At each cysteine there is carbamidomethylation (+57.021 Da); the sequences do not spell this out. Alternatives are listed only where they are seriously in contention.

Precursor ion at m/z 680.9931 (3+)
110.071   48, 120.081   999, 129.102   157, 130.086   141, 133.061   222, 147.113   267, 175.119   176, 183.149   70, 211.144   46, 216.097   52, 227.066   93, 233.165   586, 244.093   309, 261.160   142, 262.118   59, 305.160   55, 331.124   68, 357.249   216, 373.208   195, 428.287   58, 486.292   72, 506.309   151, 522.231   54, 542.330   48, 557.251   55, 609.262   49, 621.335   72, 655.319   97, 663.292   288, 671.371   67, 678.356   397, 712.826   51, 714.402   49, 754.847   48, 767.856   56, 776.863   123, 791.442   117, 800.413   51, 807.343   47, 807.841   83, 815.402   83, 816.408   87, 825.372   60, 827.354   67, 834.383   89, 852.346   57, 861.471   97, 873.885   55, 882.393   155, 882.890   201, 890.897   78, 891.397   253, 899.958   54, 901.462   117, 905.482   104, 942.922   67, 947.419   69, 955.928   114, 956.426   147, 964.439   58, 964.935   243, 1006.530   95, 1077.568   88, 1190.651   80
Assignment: IFNNGADLSGITEENAPLK with a potassium ion in place of a proton (+37.956 Da); the site is not settled
Confidence: 90%
Close rivals: none close
Measured neutral mass: 2039.957 Da
Annotated peaks:
  120.081 imm(F)
  233.165 a2
  244.093 int(EN)
  147.113 y1
  357.249 y3
  882.890 y17-NH3^2+i
  129.102 y1-H2O
  882.393 y17-NH3^2
  956.426 y18-NH3^2+i
  261.160 b2
  130.086 y1-NH3
  776.863 y15^2
  901.462 y8
  955.928 y18-NH3^2
  183.149 int(PL-CO)
  671.371 y6
  825.372 y16-NH3^2
  262.118 int(FN)
  428.287 y4
  964.439 y18^2
  767.856 y15-H2O^2
  216.097 int(EN-CO)
  800.413 y7
  542.330 y5
  211.144 int(PL)

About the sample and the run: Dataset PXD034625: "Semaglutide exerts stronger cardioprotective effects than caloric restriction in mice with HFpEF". In terms of species, the sample is from Mus musculus. Sample conditions: material: blood plasma. Proteins were proteolysed with trypsin. The peptide ions were fragmented by HCD.